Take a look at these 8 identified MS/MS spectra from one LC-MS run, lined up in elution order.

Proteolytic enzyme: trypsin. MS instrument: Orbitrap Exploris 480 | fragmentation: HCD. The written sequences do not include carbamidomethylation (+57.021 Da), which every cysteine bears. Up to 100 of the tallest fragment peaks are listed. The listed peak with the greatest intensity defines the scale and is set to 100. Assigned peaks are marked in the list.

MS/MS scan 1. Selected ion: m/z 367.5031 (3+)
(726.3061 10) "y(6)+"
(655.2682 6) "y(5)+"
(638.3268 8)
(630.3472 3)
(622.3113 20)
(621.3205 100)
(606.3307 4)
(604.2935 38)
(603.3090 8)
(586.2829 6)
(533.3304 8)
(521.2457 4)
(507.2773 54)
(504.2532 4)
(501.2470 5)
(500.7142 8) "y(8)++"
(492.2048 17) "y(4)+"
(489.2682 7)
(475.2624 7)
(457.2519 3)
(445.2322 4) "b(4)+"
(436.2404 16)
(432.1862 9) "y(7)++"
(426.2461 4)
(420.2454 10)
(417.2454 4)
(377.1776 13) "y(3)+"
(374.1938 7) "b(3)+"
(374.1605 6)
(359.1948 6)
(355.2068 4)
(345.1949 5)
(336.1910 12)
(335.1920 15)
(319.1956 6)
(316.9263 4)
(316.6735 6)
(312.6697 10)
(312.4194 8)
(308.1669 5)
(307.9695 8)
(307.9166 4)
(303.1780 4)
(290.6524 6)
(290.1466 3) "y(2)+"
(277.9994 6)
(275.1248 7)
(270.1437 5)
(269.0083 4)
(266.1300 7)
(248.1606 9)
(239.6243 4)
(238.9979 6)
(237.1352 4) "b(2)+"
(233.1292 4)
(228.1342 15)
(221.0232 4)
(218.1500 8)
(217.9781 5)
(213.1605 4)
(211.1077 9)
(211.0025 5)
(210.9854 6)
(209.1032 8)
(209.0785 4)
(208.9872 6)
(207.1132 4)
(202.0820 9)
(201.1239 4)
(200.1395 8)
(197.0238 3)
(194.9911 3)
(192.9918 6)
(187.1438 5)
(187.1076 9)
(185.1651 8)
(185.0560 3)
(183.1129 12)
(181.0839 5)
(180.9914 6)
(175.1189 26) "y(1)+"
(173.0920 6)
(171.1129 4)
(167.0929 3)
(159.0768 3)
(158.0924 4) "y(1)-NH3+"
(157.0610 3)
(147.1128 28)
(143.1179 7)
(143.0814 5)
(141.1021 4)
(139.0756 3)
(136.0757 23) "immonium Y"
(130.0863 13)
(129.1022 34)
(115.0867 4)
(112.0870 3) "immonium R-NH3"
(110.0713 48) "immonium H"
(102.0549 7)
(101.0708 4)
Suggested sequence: VHHAYDSDR as its M+1 isotope
Confidence: firm
Not ruled out: none
Calculated monoisotopic mass: 1098.4843 Da
Stretches of unproven order: none

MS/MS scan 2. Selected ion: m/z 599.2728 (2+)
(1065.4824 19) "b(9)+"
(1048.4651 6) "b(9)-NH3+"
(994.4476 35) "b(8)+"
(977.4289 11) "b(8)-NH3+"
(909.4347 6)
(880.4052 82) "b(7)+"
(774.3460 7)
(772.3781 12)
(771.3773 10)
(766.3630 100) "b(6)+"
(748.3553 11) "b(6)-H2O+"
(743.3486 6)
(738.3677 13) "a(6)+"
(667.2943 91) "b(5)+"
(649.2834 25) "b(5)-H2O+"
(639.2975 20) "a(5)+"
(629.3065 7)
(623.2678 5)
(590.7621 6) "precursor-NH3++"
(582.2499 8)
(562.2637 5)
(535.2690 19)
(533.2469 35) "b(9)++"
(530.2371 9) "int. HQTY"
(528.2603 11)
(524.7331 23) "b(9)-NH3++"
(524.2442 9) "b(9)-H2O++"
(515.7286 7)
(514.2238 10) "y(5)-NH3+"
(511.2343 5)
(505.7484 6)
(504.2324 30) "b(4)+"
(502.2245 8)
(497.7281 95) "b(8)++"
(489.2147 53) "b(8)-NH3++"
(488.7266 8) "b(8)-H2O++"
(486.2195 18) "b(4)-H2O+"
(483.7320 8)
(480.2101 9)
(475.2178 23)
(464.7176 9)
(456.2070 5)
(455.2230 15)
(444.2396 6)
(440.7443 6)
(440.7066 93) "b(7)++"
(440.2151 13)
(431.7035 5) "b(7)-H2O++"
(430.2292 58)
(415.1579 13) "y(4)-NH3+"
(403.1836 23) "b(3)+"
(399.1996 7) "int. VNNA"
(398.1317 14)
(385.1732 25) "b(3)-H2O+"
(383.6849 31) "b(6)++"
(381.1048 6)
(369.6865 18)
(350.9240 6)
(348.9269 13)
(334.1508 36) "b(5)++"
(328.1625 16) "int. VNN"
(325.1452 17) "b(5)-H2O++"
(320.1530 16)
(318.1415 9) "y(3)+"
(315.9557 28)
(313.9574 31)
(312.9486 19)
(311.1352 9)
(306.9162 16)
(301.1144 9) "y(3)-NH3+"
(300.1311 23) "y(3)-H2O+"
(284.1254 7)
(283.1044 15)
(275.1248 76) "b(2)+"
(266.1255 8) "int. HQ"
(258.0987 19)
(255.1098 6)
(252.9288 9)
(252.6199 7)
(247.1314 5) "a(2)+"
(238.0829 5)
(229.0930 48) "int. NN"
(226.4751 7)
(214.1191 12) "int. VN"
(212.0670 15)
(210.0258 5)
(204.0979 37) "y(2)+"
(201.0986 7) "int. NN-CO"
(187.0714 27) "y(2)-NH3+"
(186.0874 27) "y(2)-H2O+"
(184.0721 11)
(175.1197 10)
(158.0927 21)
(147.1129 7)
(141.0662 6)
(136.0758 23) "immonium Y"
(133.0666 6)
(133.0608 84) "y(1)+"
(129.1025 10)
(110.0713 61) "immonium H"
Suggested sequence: HHQTYVNNAN
Confidence: firm
Not ruled out: none
Calculated monoisotopic mass: 1196.5323 Da
Stretches of unproven order: none

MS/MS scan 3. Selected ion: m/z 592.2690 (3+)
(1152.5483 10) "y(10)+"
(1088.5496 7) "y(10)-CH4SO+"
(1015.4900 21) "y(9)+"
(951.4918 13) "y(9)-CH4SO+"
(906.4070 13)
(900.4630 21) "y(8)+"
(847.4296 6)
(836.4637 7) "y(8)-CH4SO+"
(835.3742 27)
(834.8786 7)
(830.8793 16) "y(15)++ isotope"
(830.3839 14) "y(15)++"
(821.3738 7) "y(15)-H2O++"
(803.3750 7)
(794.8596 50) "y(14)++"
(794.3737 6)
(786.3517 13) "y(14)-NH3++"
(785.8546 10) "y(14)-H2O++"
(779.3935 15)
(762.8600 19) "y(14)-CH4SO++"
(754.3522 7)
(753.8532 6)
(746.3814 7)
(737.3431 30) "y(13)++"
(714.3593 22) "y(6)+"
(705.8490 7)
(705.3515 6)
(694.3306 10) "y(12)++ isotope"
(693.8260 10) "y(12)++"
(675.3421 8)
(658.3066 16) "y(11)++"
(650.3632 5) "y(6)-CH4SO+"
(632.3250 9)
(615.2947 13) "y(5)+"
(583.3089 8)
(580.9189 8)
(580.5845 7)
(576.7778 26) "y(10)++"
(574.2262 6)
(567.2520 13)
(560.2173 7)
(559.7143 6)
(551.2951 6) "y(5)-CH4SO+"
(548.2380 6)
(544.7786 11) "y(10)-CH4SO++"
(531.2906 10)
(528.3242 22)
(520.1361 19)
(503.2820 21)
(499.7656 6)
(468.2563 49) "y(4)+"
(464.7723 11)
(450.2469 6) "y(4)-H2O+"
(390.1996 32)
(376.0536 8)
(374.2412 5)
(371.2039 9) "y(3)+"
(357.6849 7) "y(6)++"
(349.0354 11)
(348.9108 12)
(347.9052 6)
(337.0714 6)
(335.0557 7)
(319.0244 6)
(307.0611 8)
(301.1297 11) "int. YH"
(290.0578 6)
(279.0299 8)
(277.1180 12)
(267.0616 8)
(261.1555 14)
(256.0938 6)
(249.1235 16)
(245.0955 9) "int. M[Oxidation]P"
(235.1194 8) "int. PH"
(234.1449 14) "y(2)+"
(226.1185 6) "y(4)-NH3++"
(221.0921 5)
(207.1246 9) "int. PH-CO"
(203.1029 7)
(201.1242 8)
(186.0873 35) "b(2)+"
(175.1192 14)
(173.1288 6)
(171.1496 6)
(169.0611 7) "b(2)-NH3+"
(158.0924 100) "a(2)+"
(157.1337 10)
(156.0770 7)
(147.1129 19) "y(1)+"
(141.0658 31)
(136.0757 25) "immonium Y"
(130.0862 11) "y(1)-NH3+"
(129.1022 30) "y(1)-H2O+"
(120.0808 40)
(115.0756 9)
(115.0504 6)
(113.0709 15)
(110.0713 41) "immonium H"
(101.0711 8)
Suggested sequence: NAN[Deamidated]SAYHDSVVM[Oxidation]PHSK as its M+1 isotope
Confidence: good
Not ruled out: none
Calculated monoisotopic mass: 1772.7788 Da
Taxon: Streptomyces albidoflavus
Stretches of unproven order: S9-V10

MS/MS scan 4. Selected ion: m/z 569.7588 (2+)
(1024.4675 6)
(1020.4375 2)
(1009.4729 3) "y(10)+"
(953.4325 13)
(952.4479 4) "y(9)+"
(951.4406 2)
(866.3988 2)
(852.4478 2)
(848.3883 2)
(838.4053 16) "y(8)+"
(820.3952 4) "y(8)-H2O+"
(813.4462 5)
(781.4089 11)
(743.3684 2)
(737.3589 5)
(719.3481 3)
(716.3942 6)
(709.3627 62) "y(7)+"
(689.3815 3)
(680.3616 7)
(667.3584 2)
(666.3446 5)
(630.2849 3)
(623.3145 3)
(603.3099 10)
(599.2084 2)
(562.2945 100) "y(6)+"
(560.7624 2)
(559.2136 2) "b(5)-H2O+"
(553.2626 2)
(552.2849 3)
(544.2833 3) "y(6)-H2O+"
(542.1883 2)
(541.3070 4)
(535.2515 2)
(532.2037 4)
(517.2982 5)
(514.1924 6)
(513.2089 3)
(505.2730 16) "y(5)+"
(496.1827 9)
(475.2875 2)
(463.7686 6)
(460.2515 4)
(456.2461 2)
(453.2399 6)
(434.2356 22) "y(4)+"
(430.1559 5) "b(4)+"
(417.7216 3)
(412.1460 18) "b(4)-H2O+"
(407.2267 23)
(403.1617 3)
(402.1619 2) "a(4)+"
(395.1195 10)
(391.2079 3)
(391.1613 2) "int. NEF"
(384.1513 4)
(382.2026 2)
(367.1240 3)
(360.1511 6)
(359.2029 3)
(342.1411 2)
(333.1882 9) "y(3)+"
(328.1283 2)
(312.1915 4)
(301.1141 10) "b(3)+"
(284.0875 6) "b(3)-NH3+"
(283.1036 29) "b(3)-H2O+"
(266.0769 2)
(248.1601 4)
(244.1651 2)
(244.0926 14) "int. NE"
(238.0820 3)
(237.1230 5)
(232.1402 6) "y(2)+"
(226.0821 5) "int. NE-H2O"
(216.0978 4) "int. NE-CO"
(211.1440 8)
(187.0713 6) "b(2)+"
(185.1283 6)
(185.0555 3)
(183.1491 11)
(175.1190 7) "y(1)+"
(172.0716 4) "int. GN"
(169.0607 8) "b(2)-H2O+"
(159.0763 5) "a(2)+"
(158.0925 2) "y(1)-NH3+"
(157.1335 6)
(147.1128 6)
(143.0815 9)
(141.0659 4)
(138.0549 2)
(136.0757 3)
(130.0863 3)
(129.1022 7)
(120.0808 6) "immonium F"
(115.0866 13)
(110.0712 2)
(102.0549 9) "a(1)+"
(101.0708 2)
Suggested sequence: Q[Deamidated]GNEFGATTGR
Confidence: firm
Not ruled out: none
Calculated monoisotopic mass: 1137.5051 Da
Stretches of unproven order: none

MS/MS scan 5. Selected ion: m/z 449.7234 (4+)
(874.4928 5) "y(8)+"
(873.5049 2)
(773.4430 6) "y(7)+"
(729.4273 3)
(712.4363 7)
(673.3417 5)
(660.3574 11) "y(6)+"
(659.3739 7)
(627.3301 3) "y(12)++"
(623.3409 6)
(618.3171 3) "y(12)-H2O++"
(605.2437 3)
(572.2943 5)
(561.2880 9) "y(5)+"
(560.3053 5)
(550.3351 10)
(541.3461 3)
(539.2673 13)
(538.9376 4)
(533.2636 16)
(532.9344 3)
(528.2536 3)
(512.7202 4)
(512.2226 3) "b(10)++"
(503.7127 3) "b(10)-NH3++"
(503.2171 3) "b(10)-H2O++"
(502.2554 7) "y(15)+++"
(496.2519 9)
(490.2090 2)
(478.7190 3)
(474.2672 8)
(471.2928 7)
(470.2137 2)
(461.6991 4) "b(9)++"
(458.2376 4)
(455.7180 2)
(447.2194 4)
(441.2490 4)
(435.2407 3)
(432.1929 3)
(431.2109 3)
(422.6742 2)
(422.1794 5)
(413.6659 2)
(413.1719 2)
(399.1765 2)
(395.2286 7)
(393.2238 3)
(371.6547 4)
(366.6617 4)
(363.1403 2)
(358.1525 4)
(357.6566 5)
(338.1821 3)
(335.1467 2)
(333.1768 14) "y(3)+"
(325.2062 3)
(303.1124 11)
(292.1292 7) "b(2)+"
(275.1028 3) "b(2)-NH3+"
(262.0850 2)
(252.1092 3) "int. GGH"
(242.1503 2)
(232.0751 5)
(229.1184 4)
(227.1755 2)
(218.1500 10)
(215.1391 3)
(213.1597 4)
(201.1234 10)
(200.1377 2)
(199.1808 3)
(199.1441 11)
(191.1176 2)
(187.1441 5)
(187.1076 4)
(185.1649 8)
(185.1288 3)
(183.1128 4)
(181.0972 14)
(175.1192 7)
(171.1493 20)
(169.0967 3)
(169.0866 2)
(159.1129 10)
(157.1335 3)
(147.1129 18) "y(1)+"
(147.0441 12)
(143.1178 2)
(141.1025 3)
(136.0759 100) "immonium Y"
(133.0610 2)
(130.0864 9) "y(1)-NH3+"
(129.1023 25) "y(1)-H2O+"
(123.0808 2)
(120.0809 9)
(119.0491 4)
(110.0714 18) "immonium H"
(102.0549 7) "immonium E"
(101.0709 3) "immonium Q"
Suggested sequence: YQGGHNAGHTLVIN[Deamidated]GEK
Confidence: good
Not ruled out: none
Calculated monoisotopic mass: 1794.8649 Da
Stretches of unproven order: Y1-Q2, G3-H5, N6-H9, I13-N14, G15-E16

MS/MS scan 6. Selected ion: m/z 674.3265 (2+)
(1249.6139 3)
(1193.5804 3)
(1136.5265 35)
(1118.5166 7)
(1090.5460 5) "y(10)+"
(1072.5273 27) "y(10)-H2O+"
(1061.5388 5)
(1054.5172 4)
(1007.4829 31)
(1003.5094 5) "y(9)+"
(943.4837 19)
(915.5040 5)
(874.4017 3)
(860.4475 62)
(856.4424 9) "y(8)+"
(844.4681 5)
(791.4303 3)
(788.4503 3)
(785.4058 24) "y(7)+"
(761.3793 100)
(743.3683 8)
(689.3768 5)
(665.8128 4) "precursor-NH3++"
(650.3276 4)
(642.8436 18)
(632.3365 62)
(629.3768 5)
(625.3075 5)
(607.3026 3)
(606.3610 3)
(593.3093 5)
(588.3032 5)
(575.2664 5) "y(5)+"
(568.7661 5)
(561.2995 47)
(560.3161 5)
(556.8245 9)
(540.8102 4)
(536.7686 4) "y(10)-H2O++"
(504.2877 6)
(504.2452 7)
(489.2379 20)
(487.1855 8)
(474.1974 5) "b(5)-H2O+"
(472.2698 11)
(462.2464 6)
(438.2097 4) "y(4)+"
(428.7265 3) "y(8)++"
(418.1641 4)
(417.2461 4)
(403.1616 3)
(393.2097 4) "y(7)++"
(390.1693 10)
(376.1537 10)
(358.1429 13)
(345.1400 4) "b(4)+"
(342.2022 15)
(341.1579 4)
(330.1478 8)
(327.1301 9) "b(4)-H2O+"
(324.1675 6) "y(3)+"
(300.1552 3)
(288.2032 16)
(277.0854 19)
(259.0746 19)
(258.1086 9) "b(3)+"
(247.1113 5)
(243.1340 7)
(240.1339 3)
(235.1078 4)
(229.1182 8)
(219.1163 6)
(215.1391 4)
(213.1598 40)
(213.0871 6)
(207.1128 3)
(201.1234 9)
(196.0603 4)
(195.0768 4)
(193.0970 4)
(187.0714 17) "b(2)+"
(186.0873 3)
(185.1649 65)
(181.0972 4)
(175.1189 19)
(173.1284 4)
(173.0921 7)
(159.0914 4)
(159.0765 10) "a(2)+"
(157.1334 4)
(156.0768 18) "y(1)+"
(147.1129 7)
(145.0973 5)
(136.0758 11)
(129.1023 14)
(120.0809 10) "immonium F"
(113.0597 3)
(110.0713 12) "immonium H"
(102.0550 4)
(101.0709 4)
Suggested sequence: DAASFAPLHNPAH
Confidence: firm
Not ruled out: none
Calculated monoisotopic mass: 1346.6367 Da
Stretches of unproven order: D1-A2, P7-L8, P11-A12

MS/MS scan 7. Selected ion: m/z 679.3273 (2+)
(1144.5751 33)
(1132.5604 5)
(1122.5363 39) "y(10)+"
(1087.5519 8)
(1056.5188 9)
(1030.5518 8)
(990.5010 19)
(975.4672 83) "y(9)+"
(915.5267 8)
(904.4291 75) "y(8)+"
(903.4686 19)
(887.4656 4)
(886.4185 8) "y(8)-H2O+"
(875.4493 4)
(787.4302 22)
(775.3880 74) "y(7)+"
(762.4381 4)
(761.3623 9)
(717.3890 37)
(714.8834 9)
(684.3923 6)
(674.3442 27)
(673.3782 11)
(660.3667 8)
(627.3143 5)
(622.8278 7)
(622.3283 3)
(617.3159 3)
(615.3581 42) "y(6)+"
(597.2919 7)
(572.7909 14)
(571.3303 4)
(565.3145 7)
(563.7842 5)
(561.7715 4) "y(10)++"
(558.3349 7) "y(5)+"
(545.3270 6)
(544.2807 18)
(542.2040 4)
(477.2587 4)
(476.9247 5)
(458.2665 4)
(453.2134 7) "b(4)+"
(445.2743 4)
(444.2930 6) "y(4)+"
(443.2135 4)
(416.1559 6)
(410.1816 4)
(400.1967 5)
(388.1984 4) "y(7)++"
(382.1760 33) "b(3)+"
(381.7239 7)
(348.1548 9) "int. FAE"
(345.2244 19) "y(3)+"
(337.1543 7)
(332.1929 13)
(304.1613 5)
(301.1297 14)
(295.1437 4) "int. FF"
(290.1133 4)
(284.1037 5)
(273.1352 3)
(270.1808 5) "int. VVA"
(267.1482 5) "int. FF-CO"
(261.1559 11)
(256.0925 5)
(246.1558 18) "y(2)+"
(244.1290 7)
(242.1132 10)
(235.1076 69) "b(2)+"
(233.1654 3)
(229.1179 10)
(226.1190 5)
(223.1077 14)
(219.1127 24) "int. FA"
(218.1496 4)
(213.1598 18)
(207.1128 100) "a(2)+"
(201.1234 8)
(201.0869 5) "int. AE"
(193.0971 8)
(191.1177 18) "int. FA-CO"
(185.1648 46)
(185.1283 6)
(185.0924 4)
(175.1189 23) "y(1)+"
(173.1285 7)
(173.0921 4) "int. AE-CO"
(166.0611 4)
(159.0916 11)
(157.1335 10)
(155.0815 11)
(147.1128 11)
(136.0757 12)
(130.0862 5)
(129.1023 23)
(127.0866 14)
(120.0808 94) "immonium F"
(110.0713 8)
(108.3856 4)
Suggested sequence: SFFAECGNVVAR as its M+1 isotope
Confidence: good
Not ruled out: none
Calculated monoisotopic mass: 1355.6292 Da
Stretches of unproven order: S1-F2

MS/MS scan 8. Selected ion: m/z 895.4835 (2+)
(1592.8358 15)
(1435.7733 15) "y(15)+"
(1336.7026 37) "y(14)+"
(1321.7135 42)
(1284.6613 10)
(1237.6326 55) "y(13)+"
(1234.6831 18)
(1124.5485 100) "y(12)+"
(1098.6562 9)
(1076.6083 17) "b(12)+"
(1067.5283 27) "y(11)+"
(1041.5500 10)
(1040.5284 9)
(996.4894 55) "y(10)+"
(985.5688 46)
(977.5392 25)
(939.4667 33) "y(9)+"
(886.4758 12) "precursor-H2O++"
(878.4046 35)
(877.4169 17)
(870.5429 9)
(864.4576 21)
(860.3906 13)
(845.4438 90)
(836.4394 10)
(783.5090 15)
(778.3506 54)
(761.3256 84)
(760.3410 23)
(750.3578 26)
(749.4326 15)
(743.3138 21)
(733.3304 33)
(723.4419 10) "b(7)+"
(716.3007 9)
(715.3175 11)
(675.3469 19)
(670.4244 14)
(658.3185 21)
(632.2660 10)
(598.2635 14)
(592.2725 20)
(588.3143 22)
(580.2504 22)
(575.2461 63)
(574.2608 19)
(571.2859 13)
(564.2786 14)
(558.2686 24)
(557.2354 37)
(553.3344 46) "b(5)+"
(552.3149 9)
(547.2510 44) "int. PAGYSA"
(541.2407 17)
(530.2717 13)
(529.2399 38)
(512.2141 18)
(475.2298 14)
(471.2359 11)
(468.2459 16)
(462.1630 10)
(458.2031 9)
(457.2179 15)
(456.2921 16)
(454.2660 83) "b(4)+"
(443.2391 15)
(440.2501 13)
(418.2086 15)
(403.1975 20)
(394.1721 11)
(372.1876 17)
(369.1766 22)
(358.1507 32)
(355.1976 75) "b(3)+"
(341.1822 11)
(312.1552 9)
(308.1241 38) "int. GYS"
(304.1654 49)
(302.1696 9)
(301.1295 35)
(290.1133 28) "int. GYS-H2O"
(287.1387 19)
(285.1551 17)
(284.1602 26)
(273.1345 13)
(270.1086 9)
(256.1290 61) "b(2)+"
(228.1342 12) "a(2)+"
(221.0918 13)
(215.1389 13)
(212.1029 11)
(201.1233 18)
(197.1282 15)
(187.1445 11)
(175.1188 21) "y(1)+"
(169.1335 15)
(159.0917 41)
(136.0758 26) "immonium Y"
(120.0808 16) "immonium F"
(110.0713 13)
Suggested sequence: [Delta:H(2)C(2)]-TQVVVLGAGPAGYSAAFR
Confidence: good
Not ruled out: none
Calculated monoisotopic mass: 1788.9523 Da
Stretches of unproven order: T1-Q2, P10-G12, Y13-F17